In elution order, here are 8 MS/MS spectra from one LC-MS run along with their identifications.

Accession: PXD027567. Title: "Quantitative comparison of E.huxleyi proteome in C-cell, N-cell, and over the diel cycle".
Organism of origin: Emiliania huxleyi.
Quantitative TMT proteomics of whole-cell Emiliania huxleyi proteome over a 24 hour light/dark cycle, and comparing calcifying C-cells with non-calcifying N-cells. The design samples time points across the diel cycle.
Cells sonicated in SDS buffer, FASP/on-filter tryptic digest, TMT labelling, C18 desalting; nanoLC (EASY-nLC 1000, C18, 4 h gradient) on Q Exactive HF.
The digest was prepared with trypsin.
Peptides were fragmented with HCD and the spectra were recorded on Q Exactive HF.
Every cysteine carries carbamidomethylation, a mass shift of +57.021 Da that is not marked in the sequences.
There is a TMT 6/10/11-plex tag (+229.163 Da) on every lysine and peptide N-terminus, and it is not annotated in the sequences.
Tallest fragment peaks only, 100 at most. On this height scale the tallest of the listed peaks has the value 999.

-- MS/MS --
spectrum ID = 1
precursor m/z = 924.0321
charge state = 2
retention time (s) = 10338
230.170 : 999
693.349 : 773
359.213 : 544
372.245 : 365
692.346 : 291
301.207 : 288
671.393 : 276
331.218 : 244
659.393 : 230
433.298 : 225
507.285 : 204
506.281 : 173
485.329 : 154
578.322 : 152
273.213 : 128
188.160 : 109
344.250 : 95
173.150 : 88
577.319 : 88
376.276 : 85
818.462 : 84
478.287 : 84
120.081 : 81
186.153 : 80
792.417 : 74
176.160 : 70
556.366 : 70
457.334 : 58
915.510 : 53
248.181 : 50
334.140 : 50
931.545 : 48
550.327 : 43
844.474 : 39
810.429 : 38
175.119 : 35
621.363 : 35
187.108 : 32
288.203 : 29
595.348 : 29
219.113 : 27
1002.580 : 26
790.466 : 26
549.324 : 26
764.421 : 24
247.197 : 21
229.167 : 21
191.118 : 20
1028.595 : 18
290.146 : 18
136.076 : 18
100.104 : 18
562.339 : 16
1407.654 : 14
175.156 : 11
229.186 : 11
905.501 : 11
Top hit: AAIADFIAGQPEGK via the M+1 peak
Est. probability: 0.99
Modifications: only the fixed ones
Order taken from the database: G9-Q10
What each peak is:
mz,ion
376.276,y1
433.298,y2
562.339,y3
659.393,y4
844.474,y6
915.510,y7
1028.595,y8
301.207,b1
372.245,b2
485.329,b3
556.366,b4
671.393,b5
818.462,b6
931.545,b7
1002.580,b8
764.421,y13-H2O++
273.213,a1
344.250,a2
457.334,a3
790.466,a6
334.140,ADF internal
120.081,imm(F)
230.170,cleaved tag

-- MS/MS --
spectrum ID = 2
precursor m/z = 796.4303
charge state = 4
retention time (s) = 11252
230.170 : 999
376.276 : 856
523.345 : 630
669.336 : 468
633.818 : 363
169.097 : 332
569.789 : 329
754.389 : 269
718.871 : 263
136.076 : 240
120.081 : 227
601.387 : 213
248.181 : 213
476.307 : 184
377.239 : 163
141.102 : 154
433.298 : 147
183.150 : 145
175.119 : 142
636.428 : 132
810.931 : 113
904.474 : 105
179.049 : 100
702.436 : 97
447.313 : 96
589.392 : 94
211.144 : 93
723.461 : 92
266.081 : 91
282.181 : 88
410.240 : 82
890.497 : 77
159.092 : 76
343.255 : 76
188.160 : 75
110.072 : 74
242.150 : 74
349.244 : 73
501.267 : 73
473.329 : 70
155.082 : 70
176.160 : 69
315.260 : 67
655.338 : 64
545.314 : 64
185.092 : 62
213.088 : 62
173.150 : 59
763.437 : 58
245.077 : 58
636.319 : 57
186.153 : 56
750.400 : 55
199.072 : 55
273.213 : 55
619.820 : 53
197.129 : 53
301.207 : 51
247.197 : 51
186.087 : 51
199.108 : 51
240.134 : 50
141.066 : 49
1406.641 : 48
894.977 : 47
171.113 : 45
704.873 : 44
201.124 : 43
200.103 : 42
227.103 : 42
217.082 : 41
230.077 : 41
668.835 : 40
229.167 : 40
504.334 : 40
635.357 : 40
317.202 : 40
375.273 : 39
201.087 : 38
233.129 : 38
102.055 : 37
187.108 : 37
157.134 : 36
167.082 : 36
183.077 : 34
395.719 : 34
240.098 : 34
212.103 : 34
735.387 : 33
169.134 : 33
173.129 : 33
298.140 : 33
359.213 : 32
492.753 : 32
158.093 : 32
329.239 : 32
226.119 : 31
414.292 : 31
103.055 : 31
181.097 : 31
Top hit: GRGTTTGYDQAVALPALQAGGDESLFK via the M+1 peak
Est. probability: 0.90
Modifications: only the fixed ones
Order taken from the database: G1-D9, P15-A16, L17-E23
What each peak is:
mz,ion
376.276,y1
523.345,y2
636.428,y3
723.461,y4
569.789,b9++
633.818,b10++
669.336,b11++
718.871,b12++
754.389,b13++
810.931,b14++
894.977,b16++
242.150,b3-NH3++
186.087,AGG internal
230.077,GGD internal
282.181,ALP internal
410.240,PALQ internal
102.055,imm(E)
120.081,imm(F)
136.076,imm(Y)
230.170,cleaved tag

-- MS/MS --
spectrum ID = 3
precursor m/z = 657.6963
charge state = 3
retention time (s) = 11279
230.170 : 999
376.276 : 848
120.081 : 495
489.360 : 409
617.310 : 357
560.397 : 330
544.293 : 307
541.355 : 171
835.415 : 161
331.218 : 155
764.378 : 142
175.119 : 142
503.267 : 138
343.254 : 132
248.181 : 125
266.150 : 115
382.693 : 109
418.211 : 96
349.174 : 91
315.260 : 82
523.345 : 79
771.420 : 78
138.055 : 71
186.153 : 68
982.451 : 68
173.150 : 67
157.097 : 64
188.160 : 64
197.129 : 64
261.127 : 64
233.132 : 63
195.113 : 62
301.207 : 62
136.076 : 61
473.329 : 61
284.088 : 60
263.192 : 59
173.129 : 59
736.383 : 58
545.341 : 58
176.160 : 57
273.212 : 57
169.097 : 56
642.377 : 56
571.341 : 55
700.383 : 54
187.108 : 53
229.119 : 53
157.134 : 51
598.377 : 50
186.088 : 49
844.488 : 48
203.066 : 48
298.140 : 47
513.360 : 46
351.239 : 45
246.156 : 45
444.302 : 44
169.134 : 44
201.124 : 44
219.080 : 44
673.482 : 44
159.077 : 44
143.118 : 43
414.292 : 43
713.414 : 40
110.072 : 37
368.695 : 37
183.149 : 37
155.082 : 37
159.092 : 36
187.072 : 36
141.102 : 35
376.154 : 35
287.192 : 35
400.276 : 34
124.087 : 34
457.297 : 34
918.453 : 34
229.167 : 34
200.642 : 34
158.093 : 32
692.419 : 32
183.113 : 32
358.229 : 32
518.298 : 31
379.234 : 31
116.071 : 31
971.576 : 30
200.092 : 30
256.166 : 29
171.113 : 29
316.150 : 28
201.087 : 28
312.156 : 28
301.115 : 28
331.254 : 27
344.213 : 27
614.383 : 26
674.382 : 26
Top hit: TGDNFAM[Oxidation]LDSLALK via the M+1 peak
Est. probability: 0.99
Modifications: oxidation on M7
Order taken from the database: G2-D3, L8-S10
What each peak is:
mz,ion
376.276,y1
489.360,y2
560.397,y3
673.482,y4
331.218,b1
503.267,b3
617.310,b4
764.378,b5
835.415,b6
982.451,b7
918.453,b7-CH4SO
736.383,a5
298.140,LDS-H2O internal
316.150,LDS internal
376.154,M[Oxidation]LD internal
120.081,imm(F)
230.170,cleaved tag

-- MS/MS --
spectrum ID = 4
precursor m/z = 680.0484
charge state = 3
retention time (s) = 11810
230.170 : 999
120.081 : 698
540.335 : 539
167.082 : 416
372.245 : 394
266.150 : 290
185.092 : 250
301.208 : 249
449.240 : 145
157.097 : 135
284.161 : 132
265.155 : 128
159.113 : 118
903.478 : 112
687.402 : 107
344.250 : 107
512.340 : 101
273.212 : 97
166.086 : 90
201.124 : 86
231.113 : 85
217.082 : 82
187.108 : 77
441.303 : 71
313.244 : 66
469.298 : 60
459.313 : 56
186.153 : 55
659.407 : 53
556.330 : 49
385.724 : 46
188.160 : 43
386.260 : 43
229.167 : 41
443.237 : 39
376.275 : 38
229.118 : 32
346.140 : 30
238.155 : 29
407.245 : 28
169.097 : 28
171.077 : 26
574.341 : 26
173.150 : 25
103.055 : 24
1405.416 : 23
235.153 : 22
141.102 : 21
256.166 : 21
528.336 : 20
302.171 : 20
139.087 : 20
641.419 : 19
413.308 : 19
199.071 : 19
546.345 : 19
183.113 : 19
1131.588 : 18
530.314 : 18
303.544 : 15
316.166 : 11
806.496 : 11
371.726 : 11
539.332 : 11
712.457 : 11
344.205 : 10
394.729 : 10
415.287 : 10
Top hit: AAPAFTDLDTKPSVF
Est. probability: 0.99
Modifications: only the fixed ones
Peptide ends: one end was not made by the enzyme
Order taken from the database: T6-D7, L8-D9, P12-S13
What each peak is:
mz,ion
166.086,y1
265.155,y2
449.240,y4
806.496,y5
301.208,b1
372.245,b2
469.298,b3
540.335,b4
687.402,b5
903.478,b7
1131.588,b9
273.212,a1
344.250,a2
441.303,a3
512.340,a4
659.407,a5
141.102,AP-CO internal
157.097,PS-CO internal
159.113,SV-CO internal
167.082,PS-H2O internal
169.097,AP internal
185.092,PS internal
187.108,SV internal
199.071,TD-H2O internal
201.124,DL-CO internal
217.082,TD internal
229.118,DL internal
266.150,PSV-H2O internal
284.161,PSV internal
316.166,PAF internal
459.313,TK internal
556.330,DTK-H2O internal
574.341,DTK internal
641.419,KPSV internal
120.081,imm(F)
230.170,cleaved tag

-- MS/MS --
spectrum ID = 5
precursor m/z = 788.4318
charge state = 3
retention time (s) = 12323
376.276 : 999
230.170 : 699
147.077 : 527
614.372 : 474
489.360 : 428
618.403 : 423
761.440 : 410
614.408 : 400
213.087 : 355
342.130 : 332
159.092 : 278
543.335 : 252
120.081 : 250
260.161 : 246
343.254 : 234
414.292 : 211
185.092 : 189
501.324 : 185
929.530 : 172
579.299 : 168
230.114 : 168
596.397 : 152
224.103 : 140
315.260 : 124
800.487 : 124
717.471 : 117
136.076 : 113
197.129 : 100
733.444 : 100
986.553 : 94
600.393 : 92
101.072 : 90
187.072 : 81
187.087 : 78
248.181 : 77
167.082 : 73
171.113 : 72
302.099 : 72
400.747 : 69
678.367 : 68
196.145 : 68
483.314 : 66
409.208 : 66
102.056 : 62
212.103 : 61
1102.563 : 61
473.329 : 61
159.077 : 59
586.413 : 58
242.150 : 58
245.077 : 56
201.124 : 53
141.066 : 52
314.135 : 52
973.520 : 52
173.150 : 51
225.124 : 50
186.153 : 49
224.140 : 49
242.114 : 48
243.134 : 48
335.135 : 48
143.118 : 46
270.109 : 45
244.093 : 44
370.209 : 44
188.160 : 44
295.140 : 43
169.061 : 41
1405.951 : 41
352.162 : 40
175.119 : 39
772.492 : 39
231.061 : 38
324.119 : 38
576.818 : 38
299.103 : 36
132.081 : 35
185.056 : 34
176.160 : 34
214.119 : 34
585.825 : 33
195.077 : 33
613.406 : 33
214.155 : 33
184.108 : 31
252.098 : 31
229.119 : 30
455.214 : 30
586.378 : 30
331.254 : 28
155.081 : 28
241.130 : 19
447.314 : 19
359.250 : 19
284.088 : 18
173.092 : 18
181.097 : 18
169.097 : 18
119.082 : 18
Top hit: LAEAFPDELGADDAVEIK via the M+2 peak
Est. probability: 0.99
Modifications: only the fixed ones
Order taken from the database: P6-D7, L9-A14
What each peak is:
mz,ion
376.276,y1
489.360,y2
618.403,y3
717.471,y4
343.254,b1
414.292,b2
543.335,b3
614.372,b4
761.440,b5
973.520,b7
1102.563,b8
359.250,y1-NH3
600.393,y3-H2O
315.260,a1
586.378,a4
733.444,a5
242.150,LGA internal
244.093,GAD internal
302.099,ADD internal
324.119,PDE-H2O internal
342.130,PDE internal
455.214,PDEL internal
102.056,imm(E)
120.081,imm(F)
230.170,cleaved tag

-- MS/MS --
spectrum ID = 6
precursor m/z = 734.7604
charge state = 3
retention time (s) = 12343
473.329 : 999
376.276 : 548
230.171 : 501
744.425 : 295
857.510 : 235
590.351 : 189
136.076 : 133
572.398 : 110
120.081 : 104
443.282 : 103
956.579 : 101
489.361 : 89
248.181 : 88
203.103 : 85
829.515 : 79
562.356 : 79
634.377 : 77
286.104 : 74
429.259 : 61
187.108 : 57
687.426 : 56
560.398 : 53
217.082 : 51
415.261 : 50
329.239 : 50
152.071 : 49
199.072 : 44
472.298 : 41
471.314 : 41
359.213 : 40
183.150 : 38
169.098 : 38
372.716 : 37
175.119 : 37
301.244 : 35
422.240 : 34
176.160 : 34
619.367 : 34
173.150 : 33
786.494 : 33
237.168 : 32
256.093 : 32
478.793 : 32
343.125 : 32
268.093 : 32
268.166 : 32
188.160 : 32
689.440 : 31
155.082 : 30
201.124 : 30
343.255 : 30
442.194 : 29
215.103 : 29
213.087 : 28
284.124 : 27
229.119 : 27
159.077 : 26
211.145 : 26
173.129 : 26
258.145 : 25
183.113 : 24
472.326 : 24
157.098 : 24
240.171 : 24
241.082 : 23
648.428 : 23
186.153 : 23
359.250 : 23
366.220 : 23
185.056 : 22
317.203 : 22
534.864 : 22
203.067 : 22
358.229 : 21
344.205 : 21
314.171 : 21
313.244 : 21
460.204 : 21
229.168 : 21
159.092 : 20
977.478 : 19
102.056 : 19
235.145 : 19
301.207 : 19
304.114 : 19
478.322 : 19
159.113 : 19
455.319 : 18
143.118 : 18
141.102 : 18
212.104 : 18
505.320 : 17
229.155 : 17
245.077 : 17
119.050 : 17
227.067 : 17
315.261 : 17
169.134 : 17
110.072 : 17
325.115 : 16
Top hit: VNFPGIVSDTGVVDVPK via the M+1 peak
Est. probability: 0.99
Modifications: only the fixed ones
Order taken from the database: P4-G5, S8-V12
What each peak is:
mz,ion
376.276,y1
473.329,y2
237.168,y2++
572.398,y3
687.426,y4
786.494,y5
329.239,b1
443.282,b2
590.351,b3
744.425,b5
857.510,b6
956.579,b7
359.250,y1-NH3
455.319,y2-H2O
301.244,a1
562.356,a3
829.515,a6
155.082,PG internal
157.098,GV internal
159.077,TG internal
159.113,VS-CO internal
169.098,VS-H2O internal
185.056,SD-H2O internal
187.108,VS internal
199.072,DT-H2O internal
203.067,SD internal
215.103,VD internal
217.082,DT internal
258.145,TGV internal
268.166,PGI internal
286.104,SDT-H2O internal
304.114,SDT internal
314.171,VVD internal
120.081,imm(F)
230.171,cleaved tag

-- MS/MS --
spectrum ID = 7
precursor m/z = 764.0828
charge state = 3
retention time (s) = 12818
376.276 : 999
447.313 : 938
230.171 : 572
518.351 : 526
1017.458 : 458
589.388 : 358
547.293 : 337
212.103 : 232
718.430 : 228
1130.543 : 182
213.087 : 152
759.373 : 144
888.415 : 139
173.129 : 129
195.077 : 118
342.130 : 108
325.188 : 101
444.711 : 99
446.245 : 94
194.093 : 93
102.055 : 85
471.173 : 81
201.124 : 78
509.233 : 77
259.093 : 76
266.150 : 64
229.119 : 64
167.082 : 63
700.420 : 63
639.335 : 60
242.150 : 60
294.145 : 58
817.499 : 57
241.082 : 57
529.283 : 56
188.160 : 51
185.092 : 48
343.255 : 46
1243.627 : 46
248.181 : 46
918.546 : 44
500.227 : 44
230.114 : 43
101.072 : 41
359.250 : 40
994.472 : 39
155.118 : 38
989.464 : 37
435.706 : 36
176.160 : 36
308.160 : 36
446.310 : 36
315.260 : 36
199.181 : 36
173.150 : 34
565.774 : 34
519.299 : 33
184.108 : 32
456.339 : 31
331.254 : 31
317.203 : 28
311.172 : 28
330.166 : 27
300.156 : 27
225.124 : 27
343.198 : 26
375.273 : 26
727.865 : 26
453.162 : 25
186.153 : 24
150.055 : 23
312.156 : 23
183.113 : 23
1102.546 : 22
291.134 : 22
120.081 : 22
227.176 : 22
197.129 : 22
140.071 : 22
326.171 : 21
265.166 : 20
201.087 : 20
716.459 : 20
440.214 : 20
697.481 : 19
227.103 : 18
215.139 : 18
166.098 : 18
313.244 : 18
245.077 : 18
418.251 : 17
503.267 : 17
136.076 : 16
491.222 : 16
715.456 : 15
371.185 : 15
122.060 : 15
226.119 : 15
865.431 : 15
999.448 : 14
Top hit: SETPDEELIQTVEAAAK via the M+1 peak
Est. probability: 0.99
Modifications: only the fixed ones
Order taken from the database: P4-D5
What each peak is:
mz,ion
376.276,y1
447.313,y2
518.351,y3
589.388,y4
718.430,y5
817.499,y6
918.546,y7
317.203,b1
446.245,b2
547.293,b3
759.373,b5
888.415,b6
1017.458,b7
1130.543,b8
1243.627,b9
359.250,y1-NH3
700.420,y5-H2O
529.283,b3-H2O
999.448,b7-H2O
418.251,a2
519.299,a3
989.464,a7
1102.546,a8
173.129,TV-CO internal
183.113,TV-H2O internal
185.092,PD-CO internal
199.181,LI-CO internal
201.087,EA internal
201.124,TV internal
212.103,QT-H2O internal
213.087,PD internal
227.176,LI internal
229.119,VE internal
230.114,QT internal
241.082,EE-H2O internal
242.150,IQ internal
245.077,DE internal
259.093,EE internal
300.156,VEA internal
312.156,TVE-H2O internal
325.188,IQT-H2O internal
330.166,TVE internal
342.130,PDE internal
343.198,IQT internal
471.173,PDEE internal
101.072,imm(Q)
102.055,imm(E)
230.171,cleaved tag

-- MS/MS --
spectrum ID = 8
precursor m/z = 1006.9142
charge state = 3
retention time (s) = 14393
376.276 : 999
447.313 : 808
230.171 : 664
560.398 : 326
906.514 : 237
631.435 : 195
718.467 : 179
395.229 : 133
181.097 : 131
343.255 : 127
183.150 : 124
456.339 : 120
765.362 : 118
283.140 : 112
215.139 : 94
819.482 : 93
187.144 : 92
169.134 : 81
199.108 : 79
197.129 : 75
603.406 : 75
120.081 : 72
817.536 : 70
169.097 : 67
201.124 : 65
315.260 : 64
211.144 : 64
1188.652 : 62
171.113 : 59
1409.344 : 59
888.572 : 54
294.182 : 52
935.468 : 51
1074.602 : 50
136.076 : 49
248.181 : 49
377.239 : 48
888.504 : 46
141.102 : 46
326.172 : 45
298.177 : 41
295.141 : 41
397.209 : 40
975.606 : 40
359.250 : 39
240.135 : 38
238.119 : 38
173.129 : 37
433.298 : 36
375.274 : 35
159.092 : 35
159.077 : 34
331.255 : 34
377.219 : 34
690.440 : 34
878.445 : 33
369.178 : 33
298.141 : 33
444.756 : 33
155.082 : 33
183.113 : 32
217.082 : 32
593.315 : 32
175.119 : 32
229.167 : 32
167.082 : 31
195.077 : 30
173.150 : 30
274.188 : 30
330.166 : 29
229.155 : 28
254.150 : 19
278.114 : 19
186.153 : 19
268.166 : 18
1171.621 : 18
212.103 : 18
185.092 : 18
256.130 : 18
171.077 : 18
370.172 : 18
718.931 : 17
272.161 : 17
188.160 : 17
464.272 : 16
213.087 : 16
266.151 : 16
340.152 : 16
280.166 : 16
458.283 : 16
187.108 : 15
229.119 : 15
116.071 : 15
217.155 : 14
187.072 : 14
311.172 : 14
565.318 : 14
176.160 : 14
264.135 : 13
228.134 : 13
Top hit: LIFSESPANPTLTLTDLSAVSALAK via the M+1 peak
Est. probability: 0.99
Modifications: only the fixed ones
Order taken from the database: P7-A8, P10-L17
What each peak is:
mz,ion
376.276,y1
447.313,y2
560.398,y3
631.435,y4
718.467,y5
817.536,y6
888.572,y7
975.606,y8
343.255,b1
456.339,b2
603.406,b3
690.440,b4
819.482,b5
906.514,b6
1074.602,b8
1188.652,b9
359.250,y1-NH3
888.504,b6-H2O
1171.621,b9-NH3
315.260,a1
141.102,PA-CO internal
159.077,SA internal
167.082,SP-H2O internal
169.097,PA internal
171.113,AV internal
173.129,LS-CO internal
181.097,PT-H2O internal
183.113,LS-H2O internal
185.092,SP internal
187.108,VS internal
187.144,TL-CO internal
197.129,TL-H2O internal
199.108,PT internal
201.124,LS internal
212.103,NP internal
215.139,TL internal
217.082,SE internal
229.119,DL internal
238.119,SPA-H2O internal
254.150,LSA-H2O internal
256.130,SPA internal
272.161,LSA internal
283.140,PAN internal
330.166,LTD internal
370.172,SPAN internal
120.081,imm(F)
230.171,cleaved tag